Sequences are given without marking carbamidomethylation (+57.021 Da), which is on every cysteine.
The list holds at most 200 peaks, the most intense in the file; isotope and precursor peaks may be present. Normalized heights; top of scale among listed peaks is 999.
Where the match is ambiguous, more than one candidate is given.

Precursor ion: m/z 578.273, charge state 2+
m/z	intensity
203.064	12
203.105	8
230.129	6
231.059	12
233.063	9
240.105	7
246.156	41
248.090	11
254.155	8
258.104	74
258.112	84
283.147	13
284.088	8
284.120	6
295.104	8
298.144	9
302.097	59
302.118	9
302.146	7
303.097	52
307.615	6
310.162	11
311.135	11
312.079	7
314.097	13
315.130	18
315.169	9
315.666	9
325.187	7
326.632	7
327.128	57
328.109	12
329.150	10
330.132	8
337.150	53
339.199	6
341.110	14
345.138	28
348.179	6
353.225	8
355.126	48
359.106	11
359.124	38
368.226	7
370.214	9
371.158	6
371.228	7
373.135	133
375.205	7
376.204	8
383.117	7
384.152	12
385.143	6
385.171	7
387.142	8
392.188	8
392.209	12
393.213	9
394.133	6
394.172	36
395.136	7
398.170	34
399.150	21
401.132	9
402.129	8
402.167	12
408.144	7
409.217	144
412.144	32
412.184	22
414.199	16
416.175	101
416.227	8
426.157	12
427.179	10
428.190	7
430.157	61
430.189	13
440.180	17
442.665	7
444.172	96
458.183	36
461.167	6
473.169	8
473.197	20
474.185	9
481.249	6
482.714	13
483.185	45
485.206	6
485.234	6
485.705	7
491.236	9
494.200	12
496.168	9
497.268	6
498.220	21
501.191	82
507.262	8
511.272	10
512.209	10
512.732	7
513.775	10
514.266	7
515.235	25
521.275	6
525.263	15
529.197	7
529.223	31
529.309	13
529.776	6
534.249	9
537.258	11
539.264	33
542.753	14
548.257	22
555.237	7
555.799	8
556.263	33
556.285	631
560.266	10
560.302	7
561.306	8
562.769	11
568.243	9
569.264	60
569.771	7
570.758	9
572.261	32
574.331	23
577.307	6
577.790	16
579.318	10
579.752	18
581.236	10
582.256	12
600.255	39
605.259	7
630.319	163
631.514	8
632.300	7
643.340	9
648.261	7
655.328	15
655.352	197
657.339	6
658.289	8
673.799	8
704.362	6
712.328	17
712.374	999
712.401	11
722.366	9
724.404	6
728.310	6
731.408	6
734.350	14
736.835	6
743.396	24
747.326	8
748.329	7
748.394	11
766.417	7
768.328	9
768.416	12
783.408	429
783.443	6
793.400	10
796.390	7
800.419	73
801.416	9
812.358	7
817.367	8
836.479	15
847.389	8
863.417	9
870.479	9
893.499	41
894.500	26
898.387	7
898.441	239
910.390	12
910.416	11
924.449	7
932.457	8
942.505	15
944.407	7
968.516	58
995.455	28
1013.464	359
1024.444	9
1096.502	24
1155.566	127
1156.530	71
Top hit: AADDAGVFYAR, probability 99%
Modifications: none
Elemental formula: C51H74N14O17
Calculated mass: 1154.5356 Da
Bond coverage: 9 of 10
Source protein: beta-N-acetylhexosaminidase (Amuc_1924, B2UNM1)
Residues: 91-101
Taxon: Akkermansia muciniphila
Neutral mass: 1154.531 Da
Stretches of unproven order: A10-R11
Peaks accounted for:
- 246.156: y2
- 409.217: y3
- 556.285: y4
- 655.352: y5
- 712.374: y6
- 783.408: y7
- 392.209: y7++
- 898.441: y8
- 1013.464: y9
- 542.753: y10++
- 258.104: b3
- 373.135: b4
- 444.172: b5
- 501.191: b6
- 600.255: b7
- 747.326: b8
- 910.390: b9
- 392.188: y3-NH3
- 539.264: y4-NH3
- 348.179: y6-NH3++
- 995.455: y9-H2O
- 355.126: b4-H2O
- 426.157: b5-H2O
- 483.185: b6-H2O
- 582.256: b7-H2O
- 345.138: a4
- 416.175: a5
- 473.197: a6
- 572.261: a7
- 569.264: prec-H2O++
- 203.064: internal-DD-CO
- 231.059: internal-DD
- 302.097: internal-ADD
- 311.135: internal-FY
- 569.771: prec-H2O++ isotope
- 748.329: b8 isotope

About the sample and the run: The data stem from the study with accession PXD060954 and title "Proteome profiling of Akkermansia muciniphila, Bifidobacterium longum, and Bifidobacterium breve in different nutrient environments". Sample organism: Akkermansia muciniphila ATCC BAA-835. Conditions of this sample: strain: ATCC BAA-835; treatment: monoculture; medium: BHI base medium; material: cell pellet; time: 24 h. The protease here was trypsin. Instrument = timsTOF Pro.